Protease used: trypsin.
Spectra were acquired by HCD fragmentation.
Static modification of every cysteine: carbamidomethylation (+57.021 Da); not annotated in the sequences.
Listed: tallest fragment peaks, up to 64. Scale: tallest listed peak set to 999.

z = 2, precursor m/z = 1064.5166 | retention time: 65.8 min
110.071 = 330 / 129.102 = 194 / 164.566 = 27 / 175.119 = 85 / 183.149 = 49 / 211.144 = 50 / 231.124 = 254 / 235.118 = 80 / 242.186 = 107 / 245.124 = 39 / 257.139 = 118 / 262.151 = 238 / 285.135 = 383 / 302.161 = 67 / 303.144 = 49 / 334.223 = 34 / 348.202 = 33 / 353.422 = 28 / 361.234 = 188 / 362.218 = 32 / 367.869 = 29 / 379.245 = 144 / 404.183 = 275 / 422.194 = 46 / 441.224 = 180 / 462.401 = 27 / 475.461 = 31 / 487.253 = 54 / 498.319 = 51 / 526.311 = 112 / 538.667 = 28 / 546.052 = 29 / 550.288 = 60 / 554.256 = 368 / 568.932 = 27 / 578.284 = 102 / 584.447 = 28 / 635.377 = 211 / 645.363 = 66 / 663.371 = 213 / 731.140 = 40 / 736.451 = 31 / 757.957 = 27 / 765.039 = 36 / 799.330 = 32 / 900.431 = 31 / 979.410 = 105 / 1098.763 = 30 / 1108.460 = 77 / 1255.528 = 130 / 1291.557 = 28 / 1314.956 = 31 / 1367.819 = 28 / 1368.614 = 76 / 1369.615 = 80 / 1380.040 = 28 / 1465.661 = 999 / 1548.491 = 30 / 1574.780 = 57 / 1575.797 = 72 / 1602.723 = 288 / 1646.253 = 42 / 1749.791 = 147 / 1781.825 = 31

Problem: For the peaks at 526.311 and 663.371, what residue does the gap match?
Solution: Gap 137.060: histidine (H), residue mass 137.059.

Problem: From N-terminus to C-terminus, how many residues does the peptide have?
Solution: The peptide has 16 residues.

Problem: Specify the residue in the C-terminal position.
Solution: Arginine [R].

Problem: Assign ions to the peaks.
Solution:
y11: 1465.661
internal-HF: 285.135
y4: 554.256
imm(H): 110.071
y12: 1602.723
y2: 262.151
b5: 663.371
a5: 635.377
b3-H2O: 361.234
y13: 1749.791
b3: 379.245
y9: 1255.528
internal-HF-CO: 257.139
b4: 526.311
b2: 242.186
y7: 979.410
y1: 175.119
internal-HP: 235.118
y10 isotope: 1369.615
y8: 1108.460
y10: 1368.614
b5-H2O: 645.363
internal-KHFH: 550.288
b12: 1574.780
internal-PLFE: 487.253
a4: 498.319
internal-PL: 211.144
internal-PL-CO: 183.149
internal-HFH: 422.194
y2-NH3: 245.124
internal-HPL: 348.202
b3-NH3: 362.218
y6-NH3: 799.330

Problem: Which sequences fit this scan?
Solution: LKHFHPLFEYFDYESR (99%)

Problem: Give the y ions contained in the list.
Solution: y1, y2, y4, y7, y8, y9, y10, y11, y12 and y13.

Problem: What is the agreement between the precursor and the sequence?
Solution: The calculated m/z equals 1064.5180; accordingly, the error equals -1.3 ppm.

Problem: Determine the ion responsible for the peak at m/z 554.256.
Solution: The ion y4 gives the peak at m/z 554.256; it corresponds to the last 4 residues (YESR), charge 1+.

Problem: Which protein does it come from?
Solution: Vacuolar protein sorting-associated protein 35 (VPS35, Q96QK1), residues 418 to 433.